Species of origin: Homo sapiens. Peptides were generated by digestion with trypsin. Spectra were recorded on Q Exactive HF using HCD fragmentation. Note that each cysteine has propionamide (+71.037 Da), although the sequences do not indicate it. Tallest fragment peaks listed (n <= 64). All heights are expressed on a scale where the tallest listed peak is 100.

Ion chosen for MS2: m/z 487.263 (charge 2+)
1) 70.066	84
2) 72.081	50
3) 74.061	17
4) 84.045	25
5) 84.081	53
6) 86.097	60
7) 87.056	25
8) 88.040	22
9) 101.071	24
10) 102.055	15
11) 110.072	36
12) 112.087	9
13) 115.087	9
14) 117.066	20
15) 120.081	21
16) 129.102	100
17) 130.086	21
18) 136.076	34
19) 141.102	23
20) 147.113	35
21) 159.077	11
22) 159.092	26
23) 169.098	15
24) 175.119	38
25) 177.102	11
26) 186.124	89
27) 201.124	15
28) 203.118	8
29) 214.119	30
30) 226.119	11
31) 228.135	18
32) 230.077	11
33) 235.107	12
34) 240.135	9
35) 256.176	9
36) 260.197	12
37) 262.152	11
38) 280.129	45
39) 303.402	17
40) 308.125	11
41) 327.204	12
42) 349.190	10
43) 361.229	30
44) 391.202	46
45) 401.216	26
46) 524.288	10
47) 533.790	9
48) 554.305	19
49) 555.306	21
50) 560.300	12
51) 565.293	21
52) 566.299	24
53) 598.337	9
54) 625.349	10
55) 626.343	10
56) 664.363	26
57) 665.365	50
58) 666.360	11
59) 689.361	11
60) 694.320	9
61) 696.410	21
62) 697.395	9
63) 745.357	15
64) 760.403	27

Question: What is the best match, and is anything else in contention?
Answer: NVAAVQPM[+15.9949]K, probability 99%

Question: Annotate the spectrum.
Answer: 70.07 -> Imm-P; 72.08 -> Imm-V; 84.05 -> Imm-Q-17; 84.08 -> Imm-K-17; 87.06 -> a_1; 101.07 -> Imm-Q; 129.10 -> y_1-18; 130.09 -> y_1-17; 147.11 -> y_1; 186.12 -> a_2; 214.12 -> b_2; 327.20 -> y_3-64; 391.20 -> y_3; 566.30 -> b_6-17; 689.36 -> y_6; 760.40 -> y_7